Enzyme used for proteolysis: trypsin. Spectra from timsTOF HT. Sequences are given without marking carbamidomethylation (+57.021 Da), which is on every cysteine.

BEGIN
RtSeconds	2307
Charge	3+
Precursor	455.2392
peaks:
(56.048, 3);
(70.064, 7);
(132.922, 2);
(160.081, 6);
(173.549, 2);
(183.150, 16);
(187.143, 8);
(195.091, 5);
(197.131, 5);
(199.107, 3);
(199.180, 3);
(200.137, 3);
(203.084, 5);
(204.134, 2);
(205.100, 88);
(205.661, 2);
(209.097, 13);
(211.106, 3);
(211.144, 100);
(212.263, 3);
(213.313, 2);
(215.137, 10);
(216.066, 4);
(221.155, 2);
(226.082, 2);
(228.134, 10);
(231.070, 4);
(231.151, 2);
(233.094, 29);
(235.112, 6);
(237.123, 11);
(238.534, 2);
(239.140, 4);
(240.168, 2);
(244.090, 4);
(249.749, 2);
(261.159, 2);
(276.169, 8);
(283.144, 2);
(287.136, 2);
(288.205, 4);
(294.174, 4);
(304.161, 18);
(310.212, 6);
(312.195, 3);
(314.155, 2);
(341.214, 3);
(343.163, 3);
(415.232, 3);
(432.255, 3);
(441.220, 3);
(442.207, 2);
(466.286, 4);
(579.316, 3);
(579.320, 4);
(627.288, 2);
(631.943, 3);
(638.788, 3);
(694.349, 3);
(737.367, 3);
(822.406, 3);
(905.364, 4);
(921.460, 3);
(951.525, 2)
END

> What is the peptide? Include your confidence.
#1 MTPLVQDFKER - firm, 99%

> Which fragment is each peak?
  70.064 immonium P
  205.100 a2
  233.094 b2
  287.136 y2-NH3
  304.161 y2
  310.212 internal PLV
  341.214 internal LVQ
  415.232 y3-NH3
  432.255 y3
  579.320 y4
  694.349 y5
  822.406 y6

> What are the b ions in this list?
b2.